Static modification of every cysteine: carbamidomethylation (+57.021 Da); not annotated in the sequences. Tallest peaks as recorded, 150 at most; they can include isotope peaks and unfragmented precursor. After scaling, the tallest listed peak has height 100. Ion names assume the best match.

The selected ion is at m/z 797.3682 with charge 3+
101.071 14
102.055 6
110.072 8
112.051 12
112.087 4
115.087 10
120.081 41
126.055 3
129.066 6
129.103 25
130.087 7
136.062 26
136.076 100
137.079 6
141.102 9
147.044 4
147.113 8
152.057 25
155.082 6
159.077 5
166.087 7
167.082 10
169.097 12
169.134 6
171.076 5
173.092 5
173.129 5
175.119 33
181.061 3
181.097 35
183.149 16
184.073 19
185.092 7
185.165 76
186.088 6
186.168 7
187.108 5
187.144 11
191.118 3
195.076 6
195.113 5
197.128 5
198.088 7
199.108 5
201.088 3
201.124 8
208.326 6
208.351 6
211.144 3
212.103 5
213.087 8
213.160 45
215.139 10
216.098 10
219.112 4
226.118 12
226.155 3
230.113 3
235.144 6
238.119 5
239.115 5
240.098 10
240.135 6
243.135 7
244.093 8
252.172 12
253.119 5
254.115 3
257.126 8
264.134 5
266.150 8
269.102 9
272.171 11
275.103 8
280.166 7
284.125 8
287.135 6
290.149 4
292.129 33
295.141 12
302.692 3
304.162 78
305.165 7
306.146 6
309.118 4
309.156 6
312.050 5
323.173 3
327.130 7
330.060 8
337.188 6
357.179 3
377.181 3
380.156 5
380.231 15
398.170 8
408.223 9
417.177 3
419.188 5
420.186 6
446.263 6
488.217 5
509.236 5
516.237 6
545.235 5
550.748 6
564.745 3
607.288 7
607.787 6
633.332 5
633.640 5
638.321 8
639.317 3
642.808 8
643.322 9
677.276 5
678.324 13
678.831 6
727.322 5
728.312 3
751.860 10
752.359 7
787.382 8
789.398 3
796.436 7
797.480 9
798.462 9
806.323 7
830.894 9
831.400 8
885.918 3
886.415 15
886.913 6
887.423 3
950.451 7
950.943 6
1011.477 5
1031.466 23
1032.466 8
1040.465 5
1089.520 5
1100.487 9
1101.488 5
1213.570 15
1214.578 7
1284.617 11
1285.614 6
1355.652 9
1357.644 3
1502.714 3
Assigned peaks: 175.12 y1 +R | 304.16 y2 +E | 419.19 y3 +D | 677.28 y5 +EE | 806.32 y6 +E | 1031.47 y8 +PK | 516.24 y8^2 | 727.32 y12^2 | 213.16 b2 +IV | 287.14 y2-NH3 | 1100.49 y9-H3PO4 | 550.75 y9-H3PO4^2 | 1213.57 y10-H3PO4 | 607.29 y10-H3PO4^2 | 1284.62 y11-H3PO4 | 642.81 y11-H3PO4^2 | 1355.65 y12-H3PO4 | 678.32 y12-H3PO4^2 | 1502.71 y13-H3PO4 | 751.86 y13-H3PO4^2 | 787.38 y14-H3PO4^2 | 830.89 y15-H3PO4^2 | 185.17 a2 | 159.08 int(SA) | 191.12 int(AF-CO) | 198.09 int(QS-H2O) | 216.10 int(QS) | 219.11 int(AF) | 226.16 int(PK) | 257.13 int(QQ) | 264.13 int(YQ-CO) | 290.15 int(AFA) | 292.13 int(YQ) | 306.15 int(SAF) | 377.18 int(SAFA) | 420.19 int(YQQ) | 728.31 int(PKEEED) | 101.07 imm(Q) | 102.06 imm(E) | 112.09 imm(R-NH3) | 120.08 imm(F) | 136.08 imm(Y) | 137.08 imm(Y)+i | 186.17 a2+i | 305.17 y2+i | 607.79 y10-H3PO4^2+i | 678.83 y12-H3PO4^2+i | 752.36 y13-H3PO4^2+i | 831.40 y15-H3PO4^2+i | 1032.47 y8+i | 1101.49 y9-H3PO4+i | 1214.58 y10-H3PO4+i | 1285.61 y11-H3PO4+i
Plausible peptides:
- IVYQQSAFAALS(ph)PKEEEDER [99%]
Modifications: phosphorylation on S12; Calculated mass: 2389.0839 Da; Explained intensity: 50%; Bond coverage: 8 of 19; Measured neutral mass: 2389.083 Da; Stretches of unproven order: I1-V2, Y3-F8, A9-S12, P13-K14

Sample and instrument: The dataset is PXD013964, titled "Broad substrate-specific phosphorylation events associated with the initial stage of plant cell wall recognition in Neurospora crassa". The biological material was derived from Neurospora crassa. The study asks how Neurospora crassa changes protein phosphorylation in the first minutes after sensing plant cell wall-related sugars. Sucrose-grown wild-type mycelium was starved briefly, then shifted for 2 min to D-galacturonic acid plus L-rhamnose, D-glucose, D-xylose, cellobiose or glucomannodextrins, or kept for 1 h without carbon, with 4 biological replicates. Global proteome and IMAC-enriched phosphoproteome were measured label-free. Sample conditions: strain: FGSC 2489; genotype: wild type; medium: Vogel's salts, pre-grown on 2% sucrose; treatment: glucomannodextrins; dose: 2 mM; time: 2 minute; extract: IMAC phosphopeptide enrichment. MS/MS acquired on Q Exactive.